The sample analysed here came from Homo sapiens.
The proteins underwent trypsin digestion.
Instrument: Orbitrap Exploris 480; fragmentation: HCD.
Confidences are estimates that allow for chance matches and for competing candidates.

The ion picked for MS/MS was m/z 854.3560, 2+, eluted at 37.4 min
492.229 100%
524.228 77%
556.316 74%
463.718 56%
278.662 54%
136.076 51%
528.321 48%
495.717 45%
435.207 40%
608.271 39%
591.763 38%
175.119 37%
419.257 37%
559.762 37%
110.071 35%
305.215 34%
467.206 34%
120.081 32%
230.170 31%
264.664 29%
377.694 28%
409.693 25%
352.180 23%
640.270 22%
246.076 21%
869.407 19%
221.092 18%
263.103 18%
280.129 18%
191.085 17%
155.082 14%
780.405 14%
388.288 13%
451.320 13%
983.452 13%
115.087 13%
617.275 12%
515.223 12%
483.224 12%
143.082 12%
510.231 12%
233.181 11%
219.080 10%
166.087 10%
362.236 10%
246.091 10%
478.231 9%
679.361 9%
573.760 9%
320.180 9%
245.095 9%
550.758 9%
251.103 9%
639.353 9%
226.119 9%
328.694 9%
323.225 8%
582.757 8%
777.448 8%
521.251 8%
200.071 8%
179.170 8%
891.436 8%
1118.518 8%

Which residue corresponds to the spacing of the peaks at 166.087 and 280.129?
That is a gap of 114.042, so it matches asparagine (N) (residue mass 114.043).

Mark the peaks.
[(166.087, "y1 +F"), (280.129, "y2 +N"), (362.236, "b1 +[TMTpro]-G"), (419.257, "b2 +G"), (556.316, "b3 +H"), (467.206, "b6^2+ +M[Oxidation]DD"), (495.717, "b7^2+ +G"), (524.228, "b8^2+ +G"), (263.103, "y2-NH3"), (639.353, "b4-CH4SO"), (869.407, "b6-CH4SO"), (983.452, "b8-CH4SO"), (515.223, "b8-H2O^2+"), (640.270, "b10-H2O^2+"), (528.321, "a3"), (110.071, "imm H"), (120.081, "imm F"), (136.076, "imm Y"), (305.215, "whole tag")]

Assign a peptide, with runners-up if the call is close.
[TMTpro]-GGHM[Oxidation]DDGGYSMNF (0.99)

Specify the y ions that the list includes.
y1 and y2.